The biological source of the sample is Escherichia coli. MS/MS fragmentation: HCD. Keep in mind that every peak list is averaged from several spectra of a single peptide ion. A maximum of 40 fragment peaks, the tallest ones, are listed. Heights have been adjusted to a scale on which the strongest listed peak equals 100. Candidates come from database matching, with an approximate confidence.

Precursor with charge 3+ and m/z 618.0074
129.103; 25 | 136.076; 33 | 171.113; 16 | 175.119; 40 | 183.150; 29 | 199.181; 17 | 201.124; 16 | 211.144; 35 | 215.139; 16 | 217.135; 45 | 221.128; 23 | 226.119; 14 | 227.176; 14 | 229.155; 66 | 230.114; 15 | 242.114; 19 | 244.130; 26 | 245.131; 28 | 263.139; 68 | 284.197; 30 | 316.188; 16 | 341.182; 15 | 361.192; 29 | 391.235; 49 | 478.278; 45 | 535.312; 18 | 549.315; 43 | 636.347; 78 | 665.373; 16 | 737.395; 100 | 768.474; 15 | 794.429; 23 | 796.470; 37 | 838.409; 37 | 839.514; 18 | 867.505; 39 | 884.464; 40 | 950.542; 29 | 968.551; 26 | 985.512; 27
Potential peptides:
  LARPGSTLATFTSAGFVR, probability 99%
Modifications: none
Elemental formula: C83H134N24O24
Monoisotopic mass: 1851.0003 Da
Cleavages seen: 8 of 17
Identified fragments: 175.119 -> y1, 215.139 -> internal TL, 242.114 -> internal PGS, 478.278 -> y4, 549.315 -> y5, 636.347 -> y6, 665.373 -> b7-H2O, 737.395 -> y7, 768.474 -> a8, 796.470 -> b8, 839.514 -> a9, 867.505 -> b9, 884.464 -> y8, 950.542 -> b10-H2O, 968.551 -> b10, 985.512 -> y9